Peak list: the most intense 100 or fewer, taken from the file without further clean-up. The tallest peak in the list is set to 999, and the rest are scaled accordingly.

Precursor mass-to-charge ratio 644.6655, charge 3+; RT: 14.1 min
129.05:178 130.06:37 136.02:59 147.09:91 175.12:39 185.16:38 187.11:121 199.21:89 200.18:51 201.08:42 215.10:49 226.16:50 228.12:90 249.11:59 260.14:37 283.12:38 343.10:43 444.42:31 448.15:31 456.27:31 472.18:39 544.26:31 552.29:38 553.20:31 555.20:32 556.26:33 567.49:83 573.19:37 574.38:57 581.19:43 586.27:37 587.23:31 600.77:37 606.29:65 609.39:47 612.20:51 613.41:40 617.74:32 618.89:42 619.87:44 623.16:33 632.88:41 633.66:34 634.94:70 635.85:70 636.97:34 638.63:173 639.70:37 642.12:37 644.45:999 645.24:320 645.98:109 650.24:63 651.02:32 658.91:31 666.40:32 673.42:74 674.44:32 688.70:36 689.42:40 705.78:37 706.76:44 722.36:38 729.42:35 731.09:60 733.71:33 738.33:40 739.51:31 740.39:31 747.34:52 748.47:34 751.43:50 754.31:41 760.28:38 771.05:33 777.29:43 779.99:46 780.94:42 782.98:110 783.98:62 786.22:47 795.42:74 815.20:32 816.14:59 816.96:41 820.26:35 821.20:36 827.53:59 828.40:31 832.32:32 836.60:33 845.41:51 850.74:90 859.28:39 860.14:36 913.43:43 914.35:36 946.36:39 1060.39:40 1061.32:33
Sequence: DVQEDKGFTPSRPQSLK (high, 99%)
PTMs: none | Matched intensity: 17% | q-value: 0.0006 | Stretches of unproven order: D1-V2, G7-P13, Q14-S15
Fragment matches:
129.05	y(1)-H2O
147.09	y(1)
187.11	a(2)
215.10	b(2)
260.14	y(2)
343.10	b(3)
472.18	b(4)
609.39	y(11)(2+)
638.63	precursor-H2O(3+)
673.42	y(12)(2+)
729.42	b(13)(2+)
731.09	y(13)(2+)
754.31	b(7)-H2O
795.42	y(14)(2+)

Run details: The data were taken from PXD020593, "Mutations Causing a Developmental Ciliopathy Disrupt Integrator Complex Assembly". Organisms in this study: Drosophila melanogaster and Homo sapiens. The study identifies INTS13 germline variants in families with an oral-facial-digital ciliopathy and tests how they affect Integrator complex assembly. These runs are affinity pull-downs from nuclear extracts of S2 cells expressing tagged wild-type INTS13, the two patient-derived INTS13 variants, or INTS15, compared with control pull-downs, to identify co-purifying Integrator subunits. The enzyme used for digestion was trypsin. Acquisition instrument: Orbitrap Fusion. MS2 resolution: low (0.5 m/z tolerance).